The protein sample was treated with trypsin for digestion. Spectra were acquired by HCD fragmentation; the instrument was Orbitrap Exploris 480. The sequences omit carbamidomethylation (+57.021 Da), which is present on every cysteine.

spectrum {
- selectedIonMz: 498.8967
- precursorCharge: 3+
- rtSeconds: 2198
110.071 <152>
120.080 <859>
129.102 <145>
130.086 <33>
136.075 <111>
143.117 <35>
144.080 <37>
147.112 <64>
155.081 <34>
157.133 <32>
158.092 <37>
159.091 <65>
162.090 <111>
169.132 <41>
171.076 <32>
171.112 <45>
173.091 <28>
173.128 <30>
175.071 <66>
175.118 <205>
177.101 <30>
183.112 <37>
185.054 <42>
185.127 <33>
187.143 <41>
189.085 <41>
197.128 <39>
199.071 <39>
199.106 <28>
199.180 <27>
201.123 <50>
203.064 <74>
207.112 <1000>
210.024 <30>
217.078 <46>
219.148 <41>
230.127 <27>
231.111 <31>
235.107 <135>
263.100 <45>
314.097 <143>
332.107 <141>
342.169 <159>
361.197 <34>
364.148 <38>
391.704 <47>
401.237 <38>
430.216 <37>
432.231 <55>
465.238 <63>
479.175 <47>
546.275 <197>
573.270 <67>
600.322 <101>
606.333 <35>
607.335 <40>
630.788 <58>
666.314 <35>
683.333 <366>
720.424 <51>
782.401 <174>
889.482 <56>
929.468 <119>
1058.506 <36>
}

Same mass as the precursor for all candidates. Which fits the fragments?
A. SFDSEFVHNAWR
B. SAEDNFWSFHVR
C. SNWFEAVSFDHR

SFDSEFVHNAWR, labeled A. The number of matched b and y ions is 14 for A, 1 for B and 1 for C.

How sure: very high, 99%
Peak assignments: 110.071 (imm(H)), 120.080 (imm(F)), 158.092 (y1-NH3), 159.091 (imm(W)), 175.071 (int DS-CO), 175.118 (y1), 185.054 (int DS-H2O), 203.064 (int DS), 207.112 (a2), 235.107 (b2), 263.100 (int FD), 314.097 (int DSE-H2O), 332.107 (int DSE), 342.169 (y5++), 361.197 (y2), 364.148 (int SEF), 391.704 (y6++), 432.231 (y3), 465.238 (y7++), 479.175 (int FDSE), 546.275 (y4), 573.270 (y9++), 630.788 (y10++), 683.333 (y5), 782.401 (y6), 929.468 (y7), 1058.506 (y8)